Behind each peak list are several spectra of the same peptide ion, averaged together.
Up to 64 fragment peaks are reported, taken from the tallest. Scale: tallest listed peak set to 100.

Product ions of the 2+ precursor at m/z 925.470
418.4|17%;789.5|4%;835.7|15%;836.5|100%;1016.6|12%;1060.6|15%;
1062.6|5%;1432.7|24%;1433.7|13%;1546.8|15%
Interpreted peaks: 1432.7 -> y12 | 418.4 -> b1 | 836.5 -> b5 | 1062.6 -> b7 | 1546.8 -> b11 | 1433.7 -> y12 iso1
First choice: (+304.21)-LSSEDPELLEEER
Certainty: 0.90
Elemental formula: C71[13C]7H128N19[15N]O31
Monoisotopic mass: 1848.9260 Da
Matched intensity: 79%
Bonds covered: 4 of 12
From protein: Phosphoglucan phosphatase DSP4, chloroplastic (DSP4, Q9FEB5)
Position in protein: 352-364

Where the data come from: Organism(s): Arabidopsis thaliana. Ions fragmented via CID. Fragment m/z values are accurate only to about 0.5.